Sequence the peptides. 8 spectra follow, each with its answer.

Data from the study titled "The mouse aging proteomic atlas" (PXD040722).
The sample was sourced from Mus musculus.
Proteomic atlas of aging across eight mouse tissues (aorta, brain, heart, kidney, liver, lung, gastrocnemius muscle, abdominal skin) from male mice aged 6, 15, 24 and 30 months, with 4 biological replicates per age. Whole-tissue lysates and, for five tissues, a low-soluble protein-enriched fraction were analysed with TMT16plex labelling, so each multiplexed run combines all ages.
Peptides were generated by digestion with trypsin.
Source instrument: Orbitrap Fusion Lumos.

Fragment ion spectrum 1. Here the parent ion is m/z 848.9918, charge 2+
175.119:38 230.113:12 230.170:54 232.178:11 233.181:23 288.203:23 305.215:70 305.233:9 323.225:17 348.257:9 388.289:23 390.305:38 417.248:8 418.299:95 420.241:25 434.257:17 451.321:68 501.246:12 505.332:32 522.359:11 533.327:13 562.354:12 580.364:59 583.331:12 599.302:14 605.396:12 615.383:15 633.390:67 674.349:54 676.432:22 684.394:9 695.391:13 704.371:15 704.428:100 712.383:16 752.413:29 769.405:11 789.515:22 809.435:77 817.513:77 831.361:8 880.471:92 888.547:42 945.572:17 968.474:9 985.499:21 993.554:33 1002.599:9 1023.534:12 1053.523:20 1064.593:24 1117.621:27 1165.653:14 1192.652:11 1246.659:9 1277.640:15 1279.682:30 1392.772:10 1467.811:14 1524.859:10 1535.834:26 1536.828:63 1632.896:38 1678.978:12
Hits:
1. (tmtpro)-LSQAIAGGDEK(tmtpro), secure
Precursor mass error: +2.2 ppm | Backbone bonds with an ion: 10 of 10 | Species: Mus musculus | Neutral mass: 1695.969 Da | Order not shown by the fragments: none
Matched peaks:
| m/z | ion |
|---|---|
| 305.215 | whole tag |
| 390.305 | a1 |
| 418.299 | b1 |
| 451.321 | y1 |
| 505.332 | b2 |
| 562.354 | y2-H2O |
| 580.364 | y2 |
| 605.396 | a3 |
| 615.383 | b3-H2O |
| 633.390 | b3 |
| 676.432 | a4 |
| 695.391 | y3 |
| 704.428 | b4 |
| 752.413 | y4 |
| 789.515 | a5 |
| 809.435 | y5 |
| 817.513 | b5 |
| 880.471 | y6 |
| 888.547 | b6 |
| 945.572 | b7 |
| 993.554 | y7 |
| 1002.599 | b8 |
| 1064.593 | y8 |
| 1117.621 | b9 |
| 1192.652 | y9 |
| 1246.659 | b10 |
| 1279.682 | y10 |

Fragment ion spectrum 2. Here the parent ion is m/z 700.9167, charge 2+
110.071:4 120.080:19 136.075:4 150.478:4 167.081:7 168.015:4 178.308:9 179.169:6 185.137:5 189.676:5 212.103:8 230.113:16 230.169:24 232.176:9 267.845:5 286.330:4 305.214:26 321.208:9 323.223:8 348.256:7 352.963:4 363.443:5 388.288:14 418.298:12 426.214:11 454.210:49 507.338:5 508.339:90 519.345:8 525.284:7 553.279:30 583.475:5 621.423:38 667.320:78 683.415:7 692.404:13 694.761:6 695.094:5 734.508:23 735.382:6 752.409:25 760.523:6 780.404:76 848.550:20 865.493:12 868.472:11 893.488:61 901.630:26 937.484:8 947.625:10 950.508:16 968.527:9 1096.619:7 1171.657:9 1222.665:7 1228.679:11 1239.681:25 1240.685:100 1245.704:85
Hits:
1. [+304.2071]-C[+45.9877]VNLIGK[+304.2071], probable
Species: Mus musculus | Neutral mass: 1399.819 Da
Matched peaks:
| m/z | ion |
|---|---|
| 305.214 | whole tag |
| 426.214 | a1 |
| 454.210 | b1 |
| 508.339 | y2 |
| 525.284 | a2 |
| 553.279 | b2 |
| 621.423 | y3 |
| 667.320 | b3 |
| 692.404 | parent-NH3(2+) |
| 734.508 | y4 |
| 752.409 | a4 |
| 780.404 | b4 |
| 848.550 | y5 |
| 865.493 | a5 |
| 893.488 | b5 |
| 947.625 | y6 |
| 950.508 | b6 |

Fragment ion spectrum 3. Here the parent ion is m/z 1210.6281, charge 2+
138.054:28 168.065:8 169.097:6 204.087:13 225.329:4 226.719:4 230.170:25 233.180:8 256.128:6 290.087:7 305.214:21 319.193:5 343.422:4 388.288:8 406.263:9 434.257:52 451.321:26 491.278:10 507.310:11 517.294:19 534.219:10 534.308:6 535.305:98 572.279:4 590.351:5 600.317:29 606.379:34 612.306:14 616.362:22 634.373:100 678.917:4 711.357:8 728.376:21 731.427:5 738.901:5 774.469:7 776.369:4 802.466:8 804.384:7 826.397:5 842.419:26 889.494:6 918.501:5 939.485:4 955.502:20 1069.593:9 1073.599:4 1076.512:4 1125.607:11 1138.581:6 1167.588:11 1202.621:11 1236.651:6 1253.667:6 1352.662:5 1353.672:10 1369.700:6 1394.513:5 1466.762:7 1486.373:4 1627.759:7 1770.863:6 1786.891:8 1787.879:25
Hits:
1. [+304.2071]-ETVPASYDQGLLNQC[+45.9877]K[+304.2071], probable
Species: Mus musculus | Neutral mass: 2419.242 Da
Matched peaks:
| m/z | ion |
|---|---|
| 169.097 | internal PA |
| 256.128 | internal PAS |
| 305.214 | whole tag |
| 406.263 | a1 |
| 434.257 | b1 |
| 451.321 | y1 |
| 507.310 | a2 |
| 517.294 | b2-H2O |
| 534.219 | internal PASYD |
| 535.305 | b2 |
| 600.317 | y2 |
| 606.379 | a3 |
| 616.362 | b3-H2O |
| 634.373 | b3 |
| 728.376 | y3 |
| 731.427 | b4 |
| 774.469 | a5 |
| 802.466 | b5 |
| 842.419 | y4 |
| 889.494 | b6 |
| 955.502 | y5 |
| 1125.607 | y7 |
| 1167.588 | b8 |
| 1236.651 | y8-NH3 |
| 1253.667 | y8 |
| 1352.662 | b10 |
| 1786.891 | y13 |

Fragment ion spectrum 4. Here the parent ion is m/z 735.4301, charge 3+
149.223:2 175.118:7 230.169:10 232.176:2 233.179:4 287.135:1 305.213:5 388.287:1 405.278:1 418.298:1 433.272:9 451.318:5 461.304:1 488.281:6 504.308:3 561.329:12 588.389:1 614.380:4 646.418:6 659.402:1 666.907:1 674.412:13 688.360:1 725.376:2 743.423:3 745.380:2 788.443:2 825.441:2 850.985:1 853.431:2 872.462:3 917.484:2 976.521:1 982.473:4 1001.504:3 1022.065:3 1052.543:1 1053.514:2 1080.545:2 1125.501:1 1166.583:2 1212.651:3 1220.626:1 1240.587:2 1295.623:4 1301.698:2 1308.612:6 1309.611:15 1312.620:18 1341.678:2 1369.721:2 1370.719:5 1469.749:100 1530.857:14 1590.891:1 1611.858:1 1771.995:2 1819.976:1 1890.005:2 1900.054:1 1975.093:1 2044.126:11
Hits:
1. (tmtpro)-QAGIPK(tmtpro)EEEYK(tmtpro), secure
Precursor mass error: +0.7 ppm | Backbone bonds with an ion: 9 of 10 | Species: Mus musculus | Neutral mass: 2203.268 Da | Order not shown by the fragments: P5-K6
Matched peaks:
| m/z | ion |
|---|---|
| 305.213 | whole tag |
| 405.278 | a1 |
| 433.272 | b1 |
| 451.318 | y1 |
| 504.308 | b2 |
| 561.329 | b3 |
| 614.380 | y2 |
| 646.418 | a4 |
| 659.402 | internal PK(tmtpro)E |
| 666.907 | b7(2+) |
| 674.412 | b4 |
| 743.423 | y3 |
| 788.443 | internal PK(tmtpro)EE |
| 850.985 | y9(2+) |
| 872.462 | y4 |
| 917.484 | internal PK(tmtpro)EEE |
| 1001.504 | y5 |
| 1080.545 | internal PK(tmtpro)EEEY |
| 1530.857 | y7 |
| 1590.891 | b9 |
| 1771.995 | y10 |

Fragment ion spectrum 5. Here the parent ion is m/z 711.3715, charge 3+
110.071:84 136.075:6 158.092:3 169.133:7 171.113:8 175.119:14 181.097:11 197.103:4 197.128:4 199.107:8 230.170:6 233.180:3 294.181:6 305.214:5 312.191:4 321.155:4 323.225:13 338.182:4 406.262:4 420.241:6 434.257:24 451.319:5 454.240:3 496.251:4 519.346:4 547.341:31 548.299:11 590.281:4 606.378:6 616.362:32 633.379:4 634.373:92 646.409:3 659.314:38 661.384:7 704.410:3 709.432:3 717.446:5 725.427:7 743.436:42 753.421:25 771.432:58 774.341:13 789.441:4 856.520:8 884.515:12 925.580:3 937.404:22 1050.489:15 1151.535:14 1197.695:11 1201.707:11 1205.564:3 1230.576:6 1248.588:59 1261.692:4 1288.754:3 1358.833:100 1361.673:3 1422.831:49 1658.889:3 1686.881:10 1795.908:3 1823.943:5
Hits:
1. (tmtpro)-ELSHLPTLYDYSAYR, secure
Precursor mass error: +0.8 ppm | Backbone bonds with an ion: 13 of 14 | Species: Mus musculus | Neutral mass: 2131.093 Da | Order not shown by the fragments: S12-A13
Matched peaks:
| m/z | ion |
|---|---|
| 110.071 | imm(H) |
| 136.075 | imm(Y) |
| 158.092 | y1-NH3 |
| 171.113 | internal PT-CO |
| 175.119 | y1 |
| 181.097 | internal PT-H2O |
| 199.107 | internal PT |
| 294.181 | internal LPT-H2O |
| 305.214 | whole tag |
| 312.191 | internal LPT |
| 321.155 | y2-NH3 |
| 338.182 | y2 |
| 406.262 | a1 |
| 434.257 | b1 |
| 496.251 | y4 |
| 519.346 | a2 |
| 547.341 | b2 |
| 590.281 | internal PTLYD |
| 606.378 | a3 |
| 616.362 | b3-H2O |
| 634.373 | b3 |
| 659.314 | y5 |
| 743.436 | a4 |
| 753.421 | b4-H2O |
| 771.432 | b4 |
| 774.341 | y6 |
| 856.520 | a5 |
| 884.515 | b5 |
| 937.404 | y7 |
| 1050.489 | y8 |
| 1151.535 | y9 |
| 1230.576 | y10-H2O |
| 1248.588 | y10 |
| 1361.673 | y11 |

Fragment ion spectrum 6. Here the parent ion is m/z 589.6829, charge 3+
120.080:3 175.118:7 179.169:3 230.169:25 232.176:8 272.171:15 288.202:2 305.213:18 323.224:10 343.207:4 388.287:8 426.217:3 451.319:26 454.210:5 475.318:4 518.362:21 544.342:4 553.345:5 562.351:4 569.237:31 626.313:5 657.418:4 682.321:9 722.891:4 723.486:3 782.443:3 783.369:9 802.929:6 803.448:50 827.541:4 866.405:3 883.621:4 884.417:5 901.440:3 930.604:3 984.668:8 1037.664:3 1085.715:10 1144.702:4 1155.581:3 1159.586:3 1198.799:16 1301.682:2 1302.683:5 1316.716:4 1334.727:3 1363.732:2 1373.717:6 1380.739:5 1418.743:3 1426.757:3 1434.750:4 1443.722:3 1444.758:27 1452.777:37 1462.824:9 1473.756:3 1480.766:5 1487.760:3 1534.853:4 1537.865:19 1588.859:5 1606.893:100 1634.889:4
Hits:
1. [+304.2071]-C[+45.9877]DLTTK[+304.2071]K[+304.2071], probable
Species: Mus musculus | Neutral mass: 1766.027 Da
Matched peaks:
| m/z | ion |
|---|---|
| 305.213 | whole tag |
| 426.217 | a1 |
| 451.319 | y1 |
| 454.210 | b1 |
| 569.237 | b2 |
| 657.418 | y6(2+) |
| 682.321 | b3 |
| 783.369 | b4 |
| 866.405 | b5-H2O |
| 883.621 | y2 |
| 884.417 | b5 |
| 984.668 | y3 |
| 1085.715 | y4 |
| 1198.799 | y5 |
| 1316.716 | b6 |

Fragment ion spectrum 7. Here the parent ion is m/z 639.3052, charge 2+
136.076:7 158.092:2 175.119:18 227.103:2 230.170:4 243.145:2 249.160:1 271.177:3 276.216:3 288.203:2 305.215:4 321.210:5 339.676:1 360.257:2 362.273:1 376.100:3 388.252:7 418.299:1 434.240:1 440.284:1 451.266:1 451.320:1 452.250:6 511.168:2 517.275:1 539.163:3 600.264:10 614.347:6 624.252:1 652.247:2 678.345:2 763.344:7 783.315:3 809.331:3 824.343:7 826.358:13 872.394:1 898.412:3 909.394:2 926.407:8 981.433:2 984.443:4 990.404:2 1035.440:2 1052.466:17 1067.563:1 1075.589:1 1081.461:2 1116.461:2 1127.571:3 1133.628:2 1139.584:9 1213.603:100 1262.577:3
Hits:
1. [+304.2071]-M[+15.9949]PEC[+45.9877]YIR, probable
Species: Mus musculus | Neutral mass: 1276.596 Da
Matched peaks:
| m/z | ion |
|---|---|
| 136.076 | imm(Y) |
| 158.092 | y1-NH3 |
| 175.119 | y1 |
| 271.177 | y2-NH3 |
| 288.203 | y2 |
| 305.215 | whole tag |
| 376.100 | internal PEC[+45.9877] |
| 434.240 | y3-NH3 |
| 451.266 | y3 |
| 452.250 | b1 |
| 539.163 | internal PEC[+45.9877]Y |
| 600.264 | y4 |
| 614.347 | b3-CH4SO |
| 652.247 | internal PEC[+45.9877]YI |
| 678.345 | b3 |
| 763.344 | b4-CH4SO |
| 809.331 | b4-H2O |
| 826.358 | y6 |
| 926.407 | b5-CH4SO |
| 990.404 | b5 |

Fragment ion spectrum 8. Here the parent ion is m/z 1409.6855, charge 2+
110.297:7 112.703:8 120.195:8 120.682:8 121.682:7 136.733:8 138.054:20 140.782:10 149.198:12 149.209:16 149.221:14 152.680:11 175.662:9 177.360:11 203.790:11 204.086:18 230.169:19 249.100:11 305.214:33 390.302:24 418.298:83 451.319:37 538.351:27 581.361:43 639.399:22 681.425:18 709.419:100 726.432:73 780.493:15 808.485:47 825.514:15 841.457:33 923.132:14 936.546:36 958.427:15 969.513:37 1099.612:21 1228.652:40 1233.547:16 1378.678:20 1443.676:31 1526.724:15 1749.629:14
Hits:
1. [+304.2071]-LYQVQYEM[+15.9949]PLC[+45.9877]DQDSTSK[+304.2071], probable
Species: Mus musculus | Neutral mass: 2817.356 Da
Matched peaks:
| m/z | ion |
|---|---|
| 305.214 | whole tag |
| 390.302 | a1 |
| 418.298 | b1 |
| 451.319 | y1 |
| 538.351 | y2 |
| 581.361 | b2 |
| 639.399 | y3 |
| 681.425 | a3 |
| 709.419 | b3 |
| 726.432 | y4 |
| 780.493 | a4 |
| 808.485 | b4 |
| 841.457 | y5 |
| 936.546 | b5 |
| 969.513 | y6 |
| 1099.612 | b6 |
| 1228.652 | b7 |
| 1233.547 | y8 |
| 1443.676 | y10 |